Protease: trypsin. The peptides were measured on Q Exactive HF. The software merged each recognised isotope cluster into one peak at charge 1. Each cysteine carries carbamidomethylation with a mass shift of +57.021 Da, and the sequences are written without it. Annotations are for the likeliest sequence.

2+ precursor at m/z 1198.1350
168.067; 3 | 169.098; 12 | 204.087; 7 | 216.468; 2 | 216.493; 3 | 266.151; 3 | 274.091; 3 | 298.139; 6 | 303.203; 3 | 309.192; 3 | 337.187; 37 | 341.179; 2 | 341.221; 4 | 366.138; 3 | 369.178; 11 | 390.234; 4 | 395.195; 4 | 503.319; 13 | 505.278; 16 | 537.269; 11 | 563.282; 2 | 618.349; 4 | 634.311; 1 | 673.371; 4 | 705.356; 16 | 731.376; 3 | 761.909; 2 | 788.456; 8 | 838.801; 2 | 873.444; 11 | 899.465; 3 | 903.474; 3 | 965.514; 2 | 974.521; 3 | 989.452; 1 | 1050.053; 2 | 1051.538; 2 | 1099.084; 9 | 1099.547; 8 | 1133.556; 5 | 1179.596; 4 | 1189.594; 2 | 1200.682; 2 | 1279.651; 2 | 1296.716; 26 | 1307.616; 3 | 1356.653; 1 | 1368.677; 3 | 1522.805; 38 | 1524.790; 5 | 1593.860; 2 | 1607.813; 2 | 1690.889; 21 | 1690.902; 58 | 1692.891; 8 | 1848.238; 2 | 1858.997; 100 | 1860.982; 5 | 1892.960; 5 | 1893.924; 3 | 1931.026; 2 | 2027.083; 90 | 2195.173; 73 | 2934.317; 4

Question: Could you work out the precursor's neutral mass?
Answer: In daltons, 2394.255, from (m/z − 1.00728) × 2.

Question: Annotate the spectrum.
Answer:
PA internal 169.098
PAP internal 266.151
b3 298.139
y3 303.203
PAPA internal 337.187
b4 369.178
y4 390.234
EPAP internal 395.195
y5 503.319
PAPAPA internal 505.278
b6 537.269
PAPAPE internal 563.282
y6 618.349
b7 634.311
b8 705.356
y15 2+ 761.909
y8 788.456
b10 873.444
y9 903.474
y20 2+ 965.514
y10 974.521
b12 1099.547
prec-NH3 2+ 1189.594
y13 1296.716
y15 1522.805
y16 1593.860
b17 1607.813
y17 1690.902
y19 1858.997
b20 1892.960
y21 2027.083
y23 2195.173

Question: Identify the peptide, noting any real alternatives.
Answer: AEPAPAPAPAPEPPKADAVDLSGVK
P(correct): 0.90
Other possibilities: n/a

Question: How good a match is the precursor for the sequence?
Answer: The m/z calculates to 1198.1288, so the error is +5.2 ppm.

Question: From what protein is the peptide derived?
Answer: Myosin, light chain 1, alkali; skeletal, fast (myl1, Q6P0G6), residues 16 to 40.